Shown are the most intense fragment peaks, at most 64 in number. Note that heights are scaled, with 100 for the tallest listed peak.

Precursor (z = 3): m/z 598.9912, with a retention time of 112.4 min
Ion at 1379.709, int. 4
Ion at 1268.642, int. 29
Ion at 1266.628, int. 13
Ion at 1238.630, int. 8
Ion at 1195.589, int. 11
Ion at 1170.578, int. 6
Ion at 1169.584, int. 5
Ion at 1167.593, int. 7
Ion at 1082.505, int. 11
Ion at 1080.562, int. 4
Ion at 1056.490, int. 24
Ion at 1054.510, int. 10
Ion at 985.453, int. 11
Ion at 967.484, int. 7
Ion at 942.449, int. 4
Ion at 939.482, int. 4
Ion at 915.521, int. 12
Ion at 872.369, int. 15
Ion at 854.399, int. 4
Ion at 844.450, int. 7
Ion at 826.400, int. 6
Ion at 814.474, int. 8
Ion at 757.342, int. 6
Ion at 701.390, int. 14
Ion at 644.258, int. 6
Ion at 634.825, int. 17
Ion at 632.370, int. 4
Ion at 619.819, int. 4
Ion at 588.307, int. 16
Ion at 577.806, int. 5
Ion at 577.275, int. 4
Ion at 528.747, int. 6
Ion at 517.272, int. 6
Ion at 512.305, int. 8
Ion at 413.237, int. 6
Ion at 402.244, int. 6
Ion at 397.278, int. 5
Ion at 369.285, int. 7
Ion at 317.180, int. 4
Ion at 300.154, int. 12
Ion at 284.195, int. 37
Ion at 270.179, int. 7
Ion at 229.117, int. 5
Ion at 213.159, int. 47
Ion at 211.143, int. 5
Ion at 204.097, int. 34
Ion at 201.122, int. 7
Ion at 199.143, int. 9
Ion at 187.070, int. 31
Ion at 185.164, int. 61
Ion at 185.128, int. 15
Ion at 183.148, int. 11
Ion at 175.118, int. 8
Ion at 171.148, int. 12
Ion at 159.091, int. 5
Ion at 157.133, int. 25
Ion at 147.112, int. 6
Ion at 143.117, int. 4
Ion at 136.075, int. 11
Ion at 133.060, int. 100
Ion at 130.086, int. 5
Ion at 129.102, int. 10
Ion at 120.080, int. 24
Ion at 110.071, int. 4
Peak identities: 133.06 [y1 +N]; 204.10 [y2 +A]; 317.18 [y3 +L]; 1170.58 [y10]; 213.16 [b2 +VL]; 284.20 [b3 +A]; 397.28 [b4 +I]; 512.31 [b5 +D]; 577.81 [b10++]; 1268.64 [b11 +N]; 634.83 [b11++]; 187.07 [y2-NH3]; 300.15 [y3-NH3]; 413.24 [y4-NH3]; 577.28 [y10-NH3++]; 1266.63 [y11-NH3]; 185.16 [a2]; 369.29 [a4]; 157.13 [int. LA-CO]; 183.15 [int. PI-CO]; 185.13 [int. LA]; 201.12 [int. ID-CO]; 211.14 [int. PI]; 229.12 [int. ID]
Putative IDs:
* VLAIDIDEERNPILAN | confident, 99%
Mods: none
Chemical formula: C78H131N21O27
Precursor mass error: -0.3 ppm
Bond coverage: 10 of 15
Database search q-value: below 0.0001
Order not shown by the fragments: V1-L2, D7-R10, P12-I13

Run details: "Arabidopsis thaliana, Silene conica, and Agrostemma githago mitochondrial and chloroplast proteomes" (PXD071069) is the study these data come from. Sample conditions: organism: Arabidopsis thaliana; strain: Col-0; material: purified chloroplasts from rosette leaves; time: about 9 weeks after sowing; medium: potting mix, short day (10 h light); extract: PreOmics iST lysis, S-trap tryptic digest. Digestion protease: trypsin. Which instrument and fragmentation? Q Exactive HF and HCD.